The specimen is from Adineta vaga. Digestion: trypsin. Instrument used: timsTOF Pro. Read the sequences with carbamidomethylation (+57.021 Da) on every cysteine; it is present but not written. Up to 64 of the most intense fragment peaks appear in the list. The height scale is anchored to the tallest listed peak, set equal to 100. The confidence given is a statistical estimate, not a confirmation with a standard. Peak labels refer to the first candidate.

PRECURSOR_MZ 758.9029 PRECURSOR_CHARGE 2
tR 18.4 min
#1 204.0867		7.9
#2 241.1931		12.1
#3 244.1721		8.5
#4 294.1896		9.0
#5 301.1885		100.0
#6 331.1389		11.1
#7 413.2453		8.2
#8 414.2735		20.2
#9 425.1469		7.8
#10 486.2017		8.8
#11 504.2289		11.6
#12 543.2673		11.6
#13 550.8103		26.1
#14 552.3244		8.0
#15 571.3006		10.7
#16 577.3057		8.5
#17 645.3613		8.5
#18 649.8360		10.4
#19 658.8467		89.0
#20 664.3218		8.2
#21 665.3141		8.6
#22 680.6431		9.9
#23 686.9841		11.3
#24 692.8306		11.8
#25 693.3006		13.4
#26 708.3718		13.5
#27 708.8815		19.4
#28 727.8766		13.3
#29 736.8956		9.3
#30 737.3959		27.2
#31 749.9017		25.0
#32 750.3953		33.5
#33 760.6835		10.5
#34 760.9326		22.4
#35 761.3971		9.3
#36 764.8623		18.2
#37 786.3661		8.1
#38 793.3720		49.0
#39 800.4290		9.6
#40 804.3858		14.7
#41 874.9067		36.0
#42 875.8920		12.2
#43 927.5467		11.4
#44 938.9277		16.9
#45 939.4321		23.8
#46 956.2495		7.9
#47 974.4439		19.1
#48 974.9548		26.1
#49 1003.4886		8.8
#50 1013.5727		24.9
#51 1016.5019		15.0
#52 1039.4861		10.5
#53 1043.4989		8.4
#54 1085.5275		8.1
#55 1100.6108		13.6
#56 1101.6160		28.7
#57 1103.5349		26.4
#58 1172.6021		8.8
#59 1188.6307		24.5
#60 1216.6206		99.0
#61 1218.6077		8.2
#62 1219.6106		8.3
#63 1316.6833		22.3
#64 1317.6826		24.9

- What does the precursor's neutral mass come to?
  A neutral mass of 1515.791 Da follows from (m/z − 1.00728) × 2.

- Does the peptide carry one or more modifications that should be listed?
  No, none.

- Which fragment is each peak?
  * 301.19 = y3 +PGK
* 414.27 = y4 +L
* 1013.57 = y10
* 1100.61 = y11 +S
* 550.81 = y11++
* 1316.68 = y13 +TD
* 658.85 = y13++
* 708.37 = y14++ +V
* 504.23 = b5
* 804.39 = b8 +SGR
* 1103.53 = b11 +PTT
* 1216.62 = b12 +L
* 649.84 = y13-H2O++
* 786.37 = b8-H2O
* 1085.53 = b11-H2O
* 543.27 = b11-H2O++
* 1188.63 = a12
* 749.90 = p-H2O++
* 750.40 = p-NH3++
* 1317.68 = y13 M+1

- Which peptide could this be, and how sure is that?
  TVTDSSGRPTTLPGK, near certain

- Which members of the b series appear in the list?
  b5, b8, b11 and b12.